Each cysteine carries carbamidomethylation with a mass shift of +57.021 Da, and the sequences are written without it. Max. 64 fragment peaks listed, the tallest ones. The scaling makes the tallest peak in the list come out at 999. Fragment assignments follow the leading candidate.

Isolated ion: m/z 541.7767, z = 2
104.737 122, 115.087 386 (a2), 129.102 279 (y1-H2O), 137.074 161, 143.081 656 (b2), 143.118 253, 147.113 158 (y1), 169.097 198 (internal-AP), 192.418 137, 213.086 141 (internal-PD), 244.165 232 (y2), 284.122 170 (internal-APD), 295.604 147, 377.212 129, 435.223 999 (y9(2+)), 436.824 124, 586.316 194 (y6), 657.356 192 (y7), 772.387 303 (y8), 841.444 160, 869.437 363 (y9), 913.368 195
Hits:
- AAAPDAAAEAPK: 0.99
Modifications: none
Elemental formula: C46H75N13O17
Theoretical neutral mass: 1081.5404 Da
Error: -1.4 ppm
Intensity explained: 75%
Cleavages seen: 7 of 11
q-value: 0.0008
Protein: Photosystem I reaction center subunit II, chloroplastic (LOC112284129, A0A2K1KE00)
Protein's organism: Physcomitrium patens
Specificity: one end was not made by the enzyme

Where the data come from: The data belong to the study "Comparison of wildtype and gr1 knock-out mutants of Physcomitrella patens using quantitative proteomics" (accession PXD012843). This one is from Physcomitrium patens. The sample: material: protonema; treatment: high light; time: 1 h; mixed genotypes: wild type background (plastid roGFP2 sensor line) and gr1 knockout. Proteins were digested with trypsin. The mass spectrometer used was Q Exactive, with HCD as the fragmentation method.